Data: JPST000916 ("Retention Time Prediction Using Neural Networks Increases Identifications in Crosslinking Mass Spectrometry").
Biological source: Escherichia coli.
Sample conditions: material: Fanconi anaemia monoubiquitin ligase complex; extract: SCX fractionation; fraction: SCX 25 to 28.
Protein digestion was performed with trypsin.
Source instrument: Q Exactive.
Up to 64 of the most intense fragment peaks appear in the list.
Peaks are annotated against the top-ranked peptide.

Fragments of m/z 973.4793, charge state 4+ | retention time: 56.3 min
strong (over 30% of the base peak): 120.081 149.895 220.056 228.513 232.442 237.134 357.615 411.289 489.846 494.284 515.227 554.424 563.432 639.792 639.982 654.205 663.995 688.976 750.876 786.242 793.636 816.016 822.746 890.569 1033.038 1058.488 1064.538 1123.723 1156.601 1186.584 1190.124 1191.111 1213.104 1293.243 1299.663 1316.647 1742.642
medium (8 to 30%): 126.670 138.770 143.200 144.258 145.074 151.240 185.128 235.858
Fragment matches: 120.081 immonium F, 237.134 b_2+, 515.227 b_4+, 1058.488 b_10+, 1064.538 y_19++, 1156.601 y_21++, 1186.584 y_10+, 1213.104 y_22-H2O++, 1299.663 y_11+
Candidates, best first: {"VHYDTTLNGGFATAMALNADATEKVISVQEM[+15.9949]HAQIK": "60%", "something unlisted": "40%"}
Neutral mass: 3889.888 Da